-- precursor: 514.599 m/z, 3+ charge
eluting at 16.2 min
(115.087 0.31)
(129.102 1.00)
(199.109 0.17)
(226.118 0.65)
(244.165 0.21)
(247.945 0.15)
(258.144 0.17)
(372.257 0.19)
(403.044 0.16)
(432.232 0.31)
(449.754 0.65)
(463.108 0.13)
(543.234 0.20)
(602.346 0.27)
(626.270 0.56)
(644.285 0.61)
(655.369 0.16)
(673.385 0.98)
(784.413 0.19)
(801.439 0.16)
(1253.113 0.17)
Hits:
* TPETGSAPQATEKPK (prob. 99%)
PTMs: none
Molecular formula: C65H108N18O25
Share of listed intensity explained: 83%
Bonds covered: 7 of 14
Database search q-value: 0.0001
From protein: FUSE-binding protein 2 / KH-type splicing regulatory protein (TGGT1_216670, S7VUJ0)
Protein positions: 27-41
Species: Toxoplasma gondii
Stretches of unproven order: T1-P2, E3-A7, T11-E12, P14-K15
Annotation:
129.102 → y1-H2O
199.109 → b2
226.118 → int(PQ)
244.165 → y2
258.144 → int(EK)
372.257 → y3
449.754 → y8^2+
543.234 → int(PETGSA)
602.346 → y5
626.270 → b7-H2O
644.285 → b7
655.369 → y6-H2O
673.385 → y6
784.413 → y7-NH3
801.439 → y7

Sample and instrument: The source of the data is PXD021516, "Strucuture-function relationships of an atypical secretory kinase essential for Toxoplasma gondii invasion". In terms of species, the sample is from Toxoplasma gondii GT1. The proteins underwent trypsin digestion. Instrument | Q Exactive Plus.